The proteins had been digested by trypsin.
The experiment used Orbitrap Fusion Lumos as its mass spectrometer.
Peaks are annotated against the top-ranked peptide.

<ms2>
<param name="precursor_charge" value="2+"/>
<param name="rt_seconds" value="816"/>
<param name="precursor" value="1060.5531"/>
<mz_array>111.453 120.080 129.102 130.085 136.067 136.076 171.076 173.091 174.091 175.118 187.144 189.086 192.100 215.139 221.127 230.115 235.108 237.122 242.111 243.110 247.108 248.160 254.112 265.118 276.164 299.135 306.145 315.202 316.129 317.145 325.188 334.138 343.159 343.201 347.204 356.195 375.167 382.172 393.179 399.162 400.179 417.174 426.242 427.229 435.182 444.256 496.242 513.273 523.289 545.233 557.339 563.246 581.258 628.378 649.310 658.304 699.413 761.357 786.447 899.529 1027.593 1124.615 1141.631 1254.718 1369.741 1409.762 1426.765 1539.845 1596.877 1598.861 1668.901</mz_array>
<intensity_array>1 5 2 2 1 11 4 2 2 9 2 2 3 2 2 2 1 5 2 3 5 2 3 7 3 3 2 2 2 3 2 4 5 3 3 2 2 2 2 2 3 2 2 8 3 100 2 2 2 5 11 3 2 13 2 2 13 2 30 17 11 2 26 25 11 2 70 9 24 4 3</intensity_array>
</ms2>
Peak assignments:
ion	m/z
Imm-Y	136.076
internal TS-H2O	171.076
internal AT	173.091
y1	175.118
internal TS	189.086
internal ATG	230.115
a2	237.122
internal NQ	243.110
b2-H2O	247.108
b2	265.118
y2	276.164
internal SATG	317.145
b3-H2O	334.138
internal DLN	343.159
y3	347.204
internal LNQ	356.195
internal GDLN	400.179
y4-H2O	426.242
y4-NH3	427.229
y4	444.256
y5	557.339
b6-H2O	563.246
b6	581.258
y6	628.378
y7	699.413
y8	786.447
y9	899.529
y10	1027.593
y11-NH3	1124.615
y11	1141.631
y12	1254.718
y13	1369.741
y14	1426.765
y15	1539.845
y16	1596.877
Assignment: YTSATGIGDLNQLSAAIPATR (0.99)
Calculated mass: 2119.0909 Da; Explained intensity: 84%; Bonds covered: 17 of 20; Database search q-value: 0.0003; Precursor neutral mass: 2119.092 Da; Order not fixed by the main ion series: Y1-T2, S3-T5